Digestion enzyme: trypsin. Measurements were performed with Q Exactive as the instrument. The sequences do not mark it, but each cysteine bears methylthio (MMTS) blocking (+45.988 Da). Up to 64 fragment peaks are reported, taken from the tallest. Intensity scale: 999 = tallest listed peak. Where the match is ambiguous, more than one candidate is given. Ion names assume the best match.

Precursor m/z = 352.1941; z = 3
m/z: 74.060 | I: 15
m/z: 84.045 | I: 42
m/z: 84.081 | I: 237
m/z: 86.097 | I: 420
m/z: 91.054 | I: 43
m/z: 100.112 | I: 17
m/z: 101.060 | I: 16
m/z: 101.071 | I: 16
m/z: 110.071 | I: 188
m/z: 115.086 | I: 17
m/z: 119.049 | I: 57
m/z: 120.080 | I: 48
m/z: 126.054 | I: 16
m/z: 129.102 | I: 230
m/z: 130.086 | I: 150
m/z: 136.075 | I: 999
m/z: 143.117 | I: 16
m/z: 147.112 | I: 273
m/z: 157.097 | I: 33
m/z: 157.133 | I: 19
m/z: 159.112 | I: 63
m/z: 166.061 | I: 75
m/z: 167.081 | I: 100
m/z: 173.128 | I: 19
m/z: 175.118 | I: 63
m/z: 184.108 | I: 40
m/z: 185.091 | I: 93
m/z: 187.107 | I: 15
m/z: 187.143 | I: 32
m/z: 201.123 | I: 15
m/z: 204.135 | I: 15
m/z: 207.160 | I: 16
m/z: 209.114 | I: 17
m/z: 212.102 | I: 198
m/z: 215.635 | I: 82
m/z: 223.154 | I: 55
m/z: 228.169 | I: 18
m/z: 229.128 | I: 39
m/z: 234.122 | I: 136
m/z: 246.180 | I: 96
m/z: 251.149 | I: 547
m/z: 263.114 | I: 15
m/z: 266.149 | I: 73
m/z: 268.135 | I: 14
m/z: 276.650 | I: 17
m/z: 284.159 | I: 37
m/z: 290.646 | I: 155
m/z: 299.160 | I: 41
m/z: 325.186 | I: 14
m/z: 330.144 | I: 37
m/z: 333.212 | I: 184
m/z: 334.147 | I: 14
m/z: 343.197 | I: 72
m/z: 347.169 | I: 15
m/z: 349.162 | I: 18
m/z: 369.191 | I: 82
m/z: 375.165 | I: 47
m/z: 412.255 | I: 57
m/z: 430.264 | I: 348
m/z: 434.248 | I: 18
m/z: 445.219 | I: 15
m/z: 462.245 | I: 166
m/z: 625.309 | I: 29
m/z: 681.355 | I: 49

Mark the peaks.
  136.075 imm(Y)
  251.149 b2
  86.097 imm(L/I)
  430.264 y4
  147.112 y1
  84.081 imm(K-17)
  129.102 y1-18
  212.102 int(PN)
  110.071 imm(H)
  333.212 y3
  462.245 b4
  130.086 y1-17
  167.081 int(PS-18)
  246.180 y2
  185.091 int(PS)
  215.635 y4^2
  266.149 int(PSV-18)
  159.112 int(SV-28)
  412.255 y4-18
  223.154 a2
  375.165 int(PNY)
  184.108 int(PN-28)
  284.159 int(PSV)
  157.097 int(PS-28)
  625.309 b5
  434.248 a4
  349.162 int(HPN)
  228.169 y2-18
  74.060 y1^2
  187.107 int(SV)
  445.219 b4-17

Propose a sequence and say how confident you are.
LHPNYPSVK
Match confidence: 99%

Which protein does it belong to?
Vacuolar transporter chaperone 3 complex subunit 3 (VTC3, Q02725), residues 134 to 142.

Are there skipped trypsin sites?
Missed sites: 0.

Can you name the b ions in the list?
b2, b4 and b5.

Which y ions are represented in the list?
y1, y2, y3 and y4.